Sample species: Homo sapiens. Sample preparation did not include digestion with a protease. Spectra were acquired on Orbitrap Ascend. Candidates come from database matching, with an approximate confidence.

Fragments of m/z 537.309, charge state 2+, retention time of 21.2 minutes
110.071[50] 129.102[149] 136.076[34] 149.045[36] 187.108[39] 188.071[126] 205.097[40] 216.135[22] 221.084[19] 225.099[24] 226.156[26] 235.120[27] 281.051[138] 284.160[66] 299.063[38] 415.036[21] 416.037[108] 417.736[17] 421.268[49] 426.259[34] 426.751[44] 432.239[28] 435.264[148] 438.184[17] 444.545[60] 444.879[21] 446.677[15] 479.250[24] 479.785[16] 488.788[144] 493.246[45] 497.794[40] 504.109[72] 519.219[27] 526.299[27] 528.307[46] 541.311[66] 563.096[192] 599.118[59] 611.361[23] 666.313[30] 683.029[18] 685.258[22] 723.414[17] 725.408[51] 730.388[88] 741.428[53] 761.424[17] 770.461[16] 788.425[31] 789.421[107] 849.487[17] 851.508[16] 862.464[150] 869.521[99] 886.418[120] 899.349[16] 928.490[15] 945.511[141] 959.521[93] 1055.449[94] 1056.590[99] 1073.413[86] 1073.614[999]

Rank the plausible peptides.
KSKPKNSVW (confidence 99%)

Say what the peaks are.
205.097,y1
216.135,b2
426.259,b8-H2O 2+
426.751,b8-NH3 2+
435.264,b8 2+
528.307,precursor-H2O 2+
730.388,y6
851.508,b8-H2O
869.521,b8
928.490,y8-NH3
945.511,y8
1073.614,precursor

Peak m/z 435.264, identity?
m/z 435.264 is identified as b8 2+, representing the first 8 residues (KSKPKNSV), charge 2+.

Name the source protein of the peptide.
GTP-binding protein Rit1 (RIT1, Q92963), residues 196 to 204.

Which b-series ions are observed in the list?
b2 and b8.

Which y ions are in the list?
y1, y6 and y8.